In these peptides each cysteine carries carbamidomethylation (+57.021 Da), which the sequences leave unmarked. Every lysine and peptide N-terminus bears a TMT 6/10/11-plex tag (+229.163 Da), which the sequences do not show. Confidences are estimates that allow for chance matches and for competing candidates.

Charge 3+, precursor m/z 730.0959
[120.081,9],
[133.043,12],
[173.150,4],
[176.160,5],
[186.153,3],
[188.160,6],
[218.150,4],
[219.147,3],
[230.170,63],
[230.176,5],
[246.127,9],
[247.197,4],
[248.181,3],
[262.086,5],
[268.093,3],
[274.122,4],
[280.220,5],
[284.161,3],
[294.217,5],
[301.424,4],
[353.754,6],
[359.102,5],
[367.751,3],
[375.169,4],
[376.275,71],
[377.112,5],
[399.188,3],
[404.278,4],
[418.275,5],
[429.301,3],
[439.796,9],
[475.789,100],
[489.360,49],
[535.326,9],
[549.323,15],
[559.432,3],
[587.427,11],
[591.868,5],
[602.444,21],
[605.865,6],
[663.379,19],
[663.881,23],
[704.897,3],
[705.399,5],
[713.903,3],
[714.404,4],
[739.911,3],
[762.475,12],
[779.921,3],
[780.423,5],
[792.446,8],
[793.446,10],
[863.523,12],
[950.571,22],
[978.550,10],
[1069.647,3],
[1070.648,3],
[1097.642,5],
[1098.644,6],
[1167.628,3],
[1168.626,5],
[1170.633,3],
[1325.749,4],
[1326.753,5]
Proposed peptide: KFTDFIDTCLIK (confidence 99%)
PTMs: only the fixed ones | Chemical formula: C93[13C]12H169N18[15N]3O26S | Monoisotopic mass: 2187.2582 Da | Bonds covered: 11 of 11 | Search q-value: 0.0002 | Taxon: Mus musculus | Order taken from the database: none
Peak labels: 120.081 immonium F, 133.043 immonium C(cam), 230.170 intact tag, 246.127 internal CL-CO, 262.086 internal TC, 274.122 internal CL, 294.217 b1++, 359.102 internal DTC-H2O, 367.751 b2++, 375.169 internal TCL, 376.275 y1+, 377.112 internal DTC, 418.275 b3++, 475.789 b4++, 489.360 y2+, 549.323 b5++, 559.432 a1+, 587.427 b1+, 602.444 y3+, 605.865 b6++, 663.379 b7++, 663.881 b7++ iso1, 704.897 b8-H2O++, 705.399 b8-H2O++ iso1, 713.903 b8++, 714.404 b8++ iso1, 762.475 y4+, 863.523 y5+, 950.571 b4+, 978.550 y6+, 1069.647 a5+, 1070.648 a5+ iso1, 1097.642 b5+, 1098.644 b5+ iso1, 1325.749 b7+, 1326.753 b7+ iso1

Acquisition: The sample analysed here came from Mus musculus. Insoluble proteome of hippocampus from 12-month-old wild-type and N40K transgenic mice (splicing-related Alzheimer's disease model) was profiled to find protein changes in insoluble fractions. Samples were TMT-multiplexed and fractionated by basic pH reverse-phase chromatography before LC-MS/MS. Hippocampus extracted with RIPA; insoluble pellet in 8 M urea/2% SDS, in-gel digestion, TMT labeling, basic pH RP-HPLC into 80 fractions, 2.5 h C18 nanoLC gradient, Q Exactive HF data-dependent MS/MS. Recorded for this sample: run type: fraction series; material: hippocampus; time: 12 months of age; extract: RIPA-insoluble fraction (8 M urea, 2% SDS); tmt mix: wild type and N40K transgenic; fraction: 33. Digestion protease: trypsin. The instrument was Q Exactive HF, and the fragmentation method was HCD.